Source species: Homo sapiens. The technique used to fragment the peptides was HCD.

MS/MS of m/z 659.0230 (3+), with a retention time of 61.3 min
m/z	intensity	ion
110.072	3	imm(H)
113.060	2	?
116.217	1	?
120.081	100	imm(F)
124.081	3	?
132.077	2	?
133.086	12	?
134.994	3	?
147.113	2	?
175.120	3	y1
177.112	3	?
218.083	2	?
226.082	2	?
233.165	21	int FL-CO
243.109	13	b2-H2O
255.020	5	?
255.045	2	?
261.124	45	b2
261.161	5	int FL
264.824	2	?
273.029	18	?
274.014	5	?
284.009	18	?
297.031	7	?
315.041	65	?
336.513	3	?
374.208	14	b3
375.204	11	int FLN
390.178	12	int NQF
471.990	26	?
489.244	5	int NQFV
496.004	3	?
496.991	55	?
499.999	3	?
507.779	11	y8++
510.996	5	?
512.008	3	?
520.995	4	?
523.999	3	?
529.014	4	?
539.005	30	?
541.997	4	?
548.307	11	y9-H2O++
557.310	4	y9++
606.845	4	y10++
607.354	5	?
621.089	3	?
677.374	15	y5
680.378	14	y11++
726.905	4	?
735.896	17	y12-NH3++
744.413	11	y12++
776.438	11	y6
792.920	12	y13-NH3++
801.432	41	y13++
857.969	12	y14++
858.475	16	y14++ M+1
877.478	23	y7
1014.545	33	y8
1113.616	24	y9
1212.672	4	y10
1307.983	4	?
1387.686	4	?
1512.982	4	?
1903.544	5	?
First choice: (ac)-AFLNQFVVHTVQFLNR
Confidence: very strong, 99%
Also possible: n/a
Mods: acetylation on the N-terminus
Calculated monoisotopic mass: 1974.0476 Da
Matched intensity: 60%
Bonds covered: 11 of 15
Protein: WASH complex subunit 3 (WASHC3, Q9Y3C0)
Order taken from the database: A1-F2, Q12-N15